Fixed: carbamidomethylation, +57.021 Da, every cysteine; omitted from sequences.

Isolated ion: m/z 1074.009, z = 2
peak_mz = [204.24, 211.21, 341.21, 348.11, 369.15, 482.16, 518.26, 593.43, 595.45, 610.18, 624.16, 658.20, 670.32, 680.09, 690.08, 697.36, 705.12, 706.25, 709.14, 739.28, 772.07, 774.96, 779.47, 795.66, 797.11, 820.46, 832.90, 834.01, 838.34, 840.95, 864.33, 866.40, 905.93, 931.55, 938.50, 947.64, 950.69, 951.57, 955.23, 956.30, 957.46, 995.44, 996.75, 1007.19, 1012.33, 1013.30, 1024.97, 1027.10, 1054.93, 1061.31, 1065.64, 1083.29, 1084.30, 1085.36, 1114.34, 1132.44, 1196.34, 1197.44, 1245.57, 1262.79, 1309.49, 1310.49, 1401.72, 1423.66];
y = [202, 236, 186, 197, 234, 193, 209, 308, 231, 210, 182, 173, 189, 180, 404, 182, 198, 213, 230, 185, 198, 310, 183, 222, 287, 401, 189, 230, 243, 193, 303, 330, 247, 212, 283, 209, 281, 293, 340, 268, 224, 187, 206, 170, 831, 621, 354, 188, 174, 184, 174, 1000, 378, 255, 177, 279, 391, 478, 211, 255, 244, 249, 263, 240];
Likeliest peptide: EVQPGDVILLAGCQGM(+15.99)DSGGK
P(correct): 90%
Modifications: oxidation on M16 | Matched intensity: 33% | Bond coverage: 8 of 20 | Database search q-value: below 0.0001 | Source protein: UDP-N-acetylmuramoyl-L-alanyl-D-glutamate--2, 6-diaminopimelate ligase (murE, D6GSN8) | Position in protein: 461-481 | Residues the ladder does not order: E1-I8, C13-G15, M16-D17, S18-G19, G20-K21
Marked peaks: 1083.29 is y11, 1012.33 is y10, 1013.30 is y10 iso1, 820.46 is b8-H2O, 1196.34 is y12, 1084.30 is y11 iso1, 955.23 is y9, 951.57 is b9, 1310.49 is y13 iso1, 1309.49 is y13, 838.34 is b8, 610.18 is y6, 204.24 is y2, 348.11 is y4, 697.36 is a7

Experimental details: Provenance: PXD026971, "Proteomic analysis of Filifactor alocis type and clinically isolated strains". Species: Filifactor alocis. The sample: material: cells; medium: fastidious anaerobe agar; time: 3 days; extract: tryptic digest (PreOmics iST). Proteins were proteolysed with trypsin. The instrument in this experiment was Orbitrap Fusion; ions were fragmented by HCD. Fragments were measured at unit resolution, so match them within 0.5 m/z.